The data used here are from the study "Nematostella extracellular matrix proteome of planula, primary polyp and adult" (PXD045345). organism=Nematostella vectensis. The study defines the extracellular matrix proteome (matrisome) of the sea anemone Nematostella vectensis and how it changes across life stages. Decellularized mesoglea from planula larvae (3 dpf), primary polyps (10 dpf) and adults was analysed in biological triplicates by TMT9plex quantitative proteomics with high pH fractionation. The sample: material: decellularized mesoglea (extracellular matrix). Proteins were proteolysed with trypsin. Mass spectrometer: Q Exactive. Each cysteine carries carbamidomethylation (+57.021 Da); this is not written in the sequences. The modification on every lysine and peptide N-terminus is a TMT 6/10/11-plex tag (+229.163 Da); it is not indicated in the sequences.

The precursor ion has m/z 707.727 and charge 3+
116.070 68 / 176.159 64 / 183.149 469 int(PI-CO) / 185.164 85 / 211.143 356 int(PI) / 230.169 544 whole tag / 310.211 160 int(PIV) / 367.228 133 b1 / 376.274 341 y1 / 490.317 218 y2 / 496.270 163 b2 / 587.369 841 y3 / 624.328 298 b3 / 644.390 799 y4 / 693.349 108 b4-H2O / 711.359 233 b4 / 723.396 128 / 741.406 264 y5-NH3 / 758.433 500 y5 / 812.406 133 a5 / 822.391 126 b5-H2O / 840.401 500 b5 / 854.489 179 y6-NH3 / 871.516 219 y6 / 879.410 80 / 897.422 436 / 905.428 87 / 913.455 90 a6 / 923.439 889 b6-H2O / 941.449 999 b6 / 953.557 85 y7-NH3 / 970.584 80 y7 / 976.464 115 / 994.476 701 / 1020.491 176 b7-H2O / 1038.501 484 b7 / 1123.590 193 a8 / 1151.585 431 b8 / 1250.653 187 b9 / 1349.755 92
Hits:
#1 HEQSETPIVINGPNK (confidence 0.99)
Monoisotopic mass: 2120.1632 Da
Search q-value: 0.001
Organism: Nematostella vectensis
Observed mass: 2120.159 Da
Residues the ladder does not order: none